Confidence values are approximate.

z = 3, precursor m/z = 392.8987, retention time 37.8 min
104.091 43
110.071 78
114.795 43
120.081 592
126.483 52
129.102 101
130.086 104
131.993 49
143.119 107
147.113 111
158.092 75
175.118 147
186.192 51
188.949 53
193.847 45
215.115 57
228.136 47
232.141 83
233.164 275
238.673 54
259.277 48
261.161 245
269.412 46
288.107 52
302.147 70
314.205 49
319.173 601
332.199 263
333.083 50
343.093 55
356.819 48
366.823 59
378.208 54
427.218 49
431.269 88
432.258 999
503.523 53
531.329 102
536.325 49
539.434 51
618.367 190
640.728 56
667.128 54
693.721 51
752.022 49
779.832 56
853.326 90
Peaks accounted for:
y1 +R: 175.118
y2 +G: 232.141
y3 +S: 319.173
y4 +I: 432.258
y5 +V: 531.329
y6 +S: 618.367
b2 +FL: 261.161
b3 +A: 332.199
b4 +V: 431.269
y1-NH3: 158.092
y2-NH3: 215.115
y3-NH3: 302.147
a2: 233.164
int. VQ: 228.136
imm F: 120.081
Top hit: FLAVQSVISGR
Est. probability: 99%
Chemical formula: C53H89N15O15 | Theoretical neutral mass: 1175.6663 Da | Mass error: +6.8 ppm | Intensity explained: 67% | Measured neutral mass: 1175.674 Da | Stretches of unproven order: F1-L2

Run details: Sample from Homo sapiens. The study builds a mass spectrometry based draft of the human proteome from many human tissues, body fluids and cell lines, with the aim of detecting as many proteins as possible, including 'missing proteins'. These runs appear to be the adopted collection in which each sample was split into about 24 fractions, each measured separately. Peptides were generated by digestion with trypsin. Tandem mass spectra were obtained by HCD.